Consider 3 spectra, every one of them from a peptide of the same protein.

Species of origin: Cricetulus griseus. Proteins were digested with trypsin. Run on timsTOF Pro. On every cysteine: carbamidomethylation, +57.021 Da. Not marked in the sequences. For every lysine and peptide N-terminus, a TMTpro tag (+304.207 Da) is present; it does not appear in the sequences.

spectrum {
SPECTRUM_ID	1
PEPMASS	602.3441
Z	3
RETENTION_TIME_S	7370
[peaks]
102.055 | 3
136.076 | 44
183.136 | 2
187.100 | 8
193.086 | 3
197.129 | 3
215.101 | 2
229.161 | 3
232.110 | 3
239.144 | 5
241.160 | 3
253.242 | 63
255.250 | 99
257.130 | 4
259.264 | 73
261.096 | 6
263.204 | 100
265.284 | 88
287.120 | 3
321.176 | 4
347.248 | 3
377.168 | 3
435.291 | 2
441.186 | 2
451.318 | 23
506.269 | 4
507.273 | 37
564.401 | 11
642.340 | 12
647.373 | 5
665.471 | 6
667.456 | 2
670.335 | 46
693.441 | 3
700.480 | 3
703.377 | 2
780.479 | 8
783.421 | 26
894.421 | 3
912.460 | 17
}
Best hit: SDYLELDTIK, probability 99%
Peak labels: immonium E (102.055), immonium Y (136.076), y1 (451.318), b2 (507.273), y2 (564.401), a3 (642.340), b3 (670.335), y4 (780.479), b4 (783.421), b5 (912.460)

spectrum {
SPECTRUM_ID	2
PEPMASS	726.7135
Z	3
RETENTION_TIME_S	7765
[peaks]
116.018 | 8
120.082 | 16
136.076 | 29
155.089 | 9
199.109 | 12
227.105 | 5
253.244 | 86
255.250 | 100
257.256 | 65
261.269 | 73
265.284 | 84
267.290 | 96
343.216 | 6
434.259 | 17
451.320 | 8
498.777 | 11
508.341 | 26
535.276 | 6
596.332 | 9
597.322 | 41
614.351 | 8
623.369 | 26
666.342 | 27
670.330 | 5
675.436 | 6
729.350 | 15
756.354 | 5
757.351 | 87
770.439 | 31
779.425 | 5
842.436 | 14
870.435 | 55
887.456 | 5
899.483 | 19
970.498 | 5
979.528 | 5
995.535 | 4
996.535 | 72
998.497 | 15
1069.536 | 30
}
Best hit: EYCIQALPEFDGK, probability 99%
Peak labels: immonium F (120.082), immonium Y (136.076), internal-PE-CO (199.109), internal-PE (227.105), b1 (434.259), y1 (451.320), y6^2+ (498.777), y2 (508.341), b2 (597.322), y3 (623.369), a3 (729.350), b3 (757.351), y4 (770.439), b4 (870.435), y5 (899.483), a5 (970.498), y6 (996.535), b5 (998.497), b6 (1069.536)

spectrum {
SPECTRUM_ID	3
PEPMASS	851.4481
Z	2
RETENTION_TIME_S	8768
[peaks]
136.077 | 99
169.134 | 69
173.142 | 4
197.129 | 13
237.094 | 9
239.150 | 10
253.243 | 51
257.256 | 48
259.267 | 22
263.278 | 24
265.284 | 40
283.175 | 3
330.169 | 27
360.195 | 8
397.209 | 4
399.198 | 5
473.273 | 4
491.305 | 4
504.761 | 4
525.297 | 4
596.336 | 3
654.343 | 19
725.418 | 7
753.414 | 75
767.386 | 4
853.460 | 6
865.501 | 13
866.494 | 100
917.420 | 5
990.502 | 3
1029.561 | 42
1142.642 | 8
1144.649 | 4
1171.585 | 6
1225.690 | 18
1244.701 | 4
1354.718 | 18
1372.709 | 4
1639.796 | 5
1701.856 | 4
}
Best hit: GYEVIYLTEPVD, probability 99%
Peak labels: immonium Y (136.077), internal-PV-CO (169.134), internal-PV (197.129), y3 (330.169), b2 (525.297), b3 (654.343), a4 (725.418), b4 (753.414), b5 (866.494), b6 (1029.561), b7 (1142.642), b8-H2O (1225.690), b9-H2O (1354.718), b9 (1372.709)

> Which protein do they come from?
Endoplasmin (Hsp90b1, G3HQM6).

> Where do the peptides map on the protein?
SDYLELDTIK (256-265), GYEVIYLTEPVD (562-573), EYCIQALPEFDGK (574-586).

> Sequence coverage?
The peptides cover 35 of the 803 residues, i.e. 4%.